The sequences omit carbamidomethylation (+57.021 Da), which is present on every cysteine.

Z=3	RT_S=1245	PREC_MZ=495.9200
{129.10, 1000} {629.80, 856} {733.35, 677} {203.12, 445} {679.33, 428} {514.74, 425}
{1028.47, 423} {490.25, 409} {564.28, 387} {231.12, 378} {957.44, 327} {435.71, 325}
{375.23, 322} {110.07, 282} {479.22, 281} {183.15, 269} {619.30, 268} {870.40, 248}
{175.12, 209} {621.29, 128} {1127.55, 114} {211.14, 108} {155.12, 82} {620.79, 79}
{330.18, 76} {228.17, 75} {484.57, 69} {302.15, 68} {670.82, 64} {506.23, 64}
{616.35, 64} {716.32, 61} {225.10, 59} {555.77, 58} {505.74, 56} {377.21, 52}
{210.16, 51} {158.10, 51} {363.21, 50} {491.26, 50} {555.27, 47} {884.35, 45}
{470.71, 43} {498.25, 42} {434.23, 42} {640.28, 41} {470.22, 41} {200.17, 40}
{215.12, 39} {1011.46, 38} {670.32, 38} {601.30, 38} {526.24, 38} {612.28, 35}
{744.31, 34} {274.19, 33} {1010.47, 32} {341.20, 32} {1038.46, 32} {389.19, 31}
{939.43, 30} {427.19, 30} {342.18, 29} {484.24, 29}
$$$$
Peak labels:
175.12: y1
274.19: y2
375.23: y3
619.30: y5
733.35: y6
870.40: y7
435.71: y7 2+
957.44: y8
479.22: y8 2+
1028.47: y9
514.74: y9 2+
1127.55: y10
564.28: y10 2+
629.80: y11 2+
679.33: y12 2+
228.17: b2
616.35: b6
377.21: b7 2+
434.23: b8 2+
601.30: y5-H2O
716.32: y6-NH3
427.19: y7-NH3 2+
939.43: y8-H2O
470.22: y8-H2O 2+
470.71: y8-NH3 2+
1010.47: y9-H2O
505.74: y9-H2O 2+
506.23: y9-NH3 2+
555.27: y10-H2O 2+
555.77: y10-NH3 2+
620.79: y11-H2O 2+
621.29: y11-NH3 2+
670.32: y12-H2O 2+
670.82: y12-NH3 2+
210.16: b2-H2O
211.14: b2-NH3
341.20: b3-H2O
342.18: b3-NH3
200.17: a2
203.12: int(VM-CO)
225.10: int(SH)
231.12: int(VM)
302.15: int(MVA)
330.18: int(VMV)
389.19: int(MVAS)
110.07: imm. H
Candidate sequences: {"KVMVASHNEDTVR": "high"}
Chemical formula: C61H104N20O21S; Calculated monoisotopic mass: 1484.7406 Da; Precursor mass error: -1.6 ppm; Share of listed intensity explained: 77%; Backbone bonds with an ion: 11 of 12; Protein match: Proline dehydrogenase 1, mitochondrial (PRODH, O43272); Position in protein: 492-504; Measured neutral mass: 1484.738 Da

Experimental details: Taxon: Homo sapiens. Which fragmentation method? HCD.